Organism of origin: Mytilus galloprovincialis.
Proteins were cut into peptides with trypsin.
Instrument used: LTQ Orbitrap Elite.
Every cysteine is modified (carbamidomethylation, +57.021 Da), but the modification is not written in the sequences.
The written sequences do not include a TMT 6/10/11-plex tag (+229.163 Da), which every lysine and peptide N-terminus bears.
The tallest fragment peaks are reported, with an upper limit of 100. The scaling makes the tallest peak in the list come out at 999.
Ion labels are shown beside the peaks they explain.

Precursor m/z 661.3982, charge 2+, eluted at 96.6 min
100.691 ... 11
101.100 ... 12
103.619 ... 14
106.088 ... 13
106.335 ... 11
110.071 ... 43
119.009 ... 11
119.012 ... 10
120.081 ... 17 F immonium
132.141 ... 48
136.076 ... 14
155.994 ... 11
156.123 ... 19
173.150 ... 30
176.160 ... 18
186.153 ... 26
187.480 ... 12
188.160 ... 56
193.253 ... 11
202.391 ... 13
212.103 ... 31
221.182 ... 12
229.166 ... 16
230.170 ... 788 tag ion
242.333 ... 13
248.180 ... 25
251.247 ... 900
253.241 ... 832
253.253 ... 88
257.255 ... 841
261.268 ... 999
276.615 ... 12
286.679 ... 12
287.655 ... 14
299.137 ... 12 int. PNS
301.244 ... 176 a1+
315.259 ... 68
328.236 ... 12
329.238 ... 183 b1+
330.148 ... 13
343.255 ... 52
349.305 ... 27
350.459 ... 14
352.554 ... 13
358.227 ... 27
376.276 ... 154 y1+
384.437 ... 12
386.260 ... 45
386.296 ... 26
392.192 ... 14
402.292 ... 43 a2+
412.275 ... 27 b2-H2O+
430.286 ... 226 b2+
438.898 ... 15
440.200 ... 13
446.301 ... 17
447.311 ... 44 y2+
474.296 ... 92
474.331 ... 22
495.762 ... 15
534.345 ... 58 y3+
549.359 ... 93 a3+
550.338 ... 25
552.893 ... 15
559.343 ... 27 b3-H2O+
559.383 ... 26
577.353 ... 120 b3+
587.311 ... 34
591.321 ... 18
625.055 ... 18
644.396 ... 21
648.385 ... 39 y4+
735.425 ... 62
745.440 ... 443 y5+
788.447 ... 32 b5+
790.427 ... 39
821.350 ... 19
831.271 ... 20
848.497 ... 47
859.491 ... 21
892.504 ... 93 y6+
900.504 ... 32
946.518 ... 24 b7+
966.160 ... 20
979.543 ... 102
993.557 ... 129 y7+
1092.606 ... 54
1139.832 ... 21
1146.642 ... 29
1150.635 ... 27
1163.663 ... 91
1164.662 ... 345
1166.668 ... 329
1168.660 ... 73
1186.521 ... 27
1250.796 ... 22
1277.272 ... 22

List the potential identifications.
VTFPNSAK (confidence 0.99)